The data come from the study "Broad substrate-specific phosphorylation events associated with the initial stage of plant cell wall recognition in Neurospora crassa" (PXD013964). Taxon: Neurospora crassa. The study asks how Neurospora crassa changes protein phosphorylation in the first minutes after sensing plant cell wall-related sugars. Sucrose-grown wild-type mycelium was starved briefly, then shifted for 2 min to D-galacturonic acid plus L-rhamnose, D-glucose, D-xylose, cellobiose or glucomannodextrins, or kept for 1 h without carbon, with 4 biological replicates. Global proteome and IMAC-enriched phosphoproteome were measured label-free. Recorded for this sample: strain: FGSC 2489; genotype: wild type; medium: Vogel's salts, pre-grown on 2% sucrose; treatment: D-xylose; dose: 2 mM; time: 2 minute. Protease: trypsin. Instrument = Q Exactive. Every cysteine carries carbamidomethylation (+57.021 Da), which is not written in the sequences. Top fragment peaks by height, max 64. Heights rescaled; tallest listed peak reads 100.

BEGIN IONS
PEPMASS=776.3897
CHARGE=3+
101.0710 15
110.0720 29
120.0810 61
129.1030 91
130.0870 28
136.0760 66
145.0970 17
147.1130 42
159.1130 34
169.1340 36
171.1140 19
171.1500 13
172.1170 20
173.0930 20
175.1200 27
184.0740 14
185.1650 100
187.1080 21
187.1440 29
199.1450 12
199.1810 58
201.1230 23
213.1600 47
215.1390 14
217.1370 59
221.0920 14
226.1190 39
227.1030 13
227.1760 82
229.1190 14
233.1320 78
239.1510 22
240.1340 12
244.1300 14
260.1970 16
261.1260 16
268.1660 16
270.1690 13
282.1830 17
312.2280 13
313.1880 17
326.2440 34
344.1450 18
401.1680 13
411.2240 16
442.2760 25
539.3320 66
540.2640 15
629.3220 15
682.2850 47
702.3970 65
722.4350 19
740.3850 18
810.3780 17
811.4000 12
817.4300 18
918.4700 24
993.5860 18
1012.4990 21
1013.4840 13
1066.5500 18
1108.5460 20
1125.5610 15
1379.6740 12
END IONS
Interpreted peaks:
  147.1130 y1 +K
  682.2850 y5
  810.3780 y6 +K
  1108.5460 y9 +AVQ
  1379.6740 y12 +TGL
  173.0930 b2 +AT
  629.3220 b6
  129.1030 y1-H2O
  130.0870 y1-NH3
  244.1300 y2-H2O
  1012.4990 y18-H2O++
  268.1660 b3-H2O
  145.0970 a2
  101.0710 immonium Q
  136.0760 immonium Y
Best candidate: ATIDDLGYVTGLAVQKPYCDK
Estimated probability: 90%
Competing matches: none
Calculated mass: 2326.1515 Da
Mass error: -1.8 ppm
Explained intensity: 24%
Bond coverage: 7 of 20
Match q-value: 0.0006
Source protein: Uncharacterized protein (NCU07363, Q7S0C0)
Observed mass: 2326.147 Da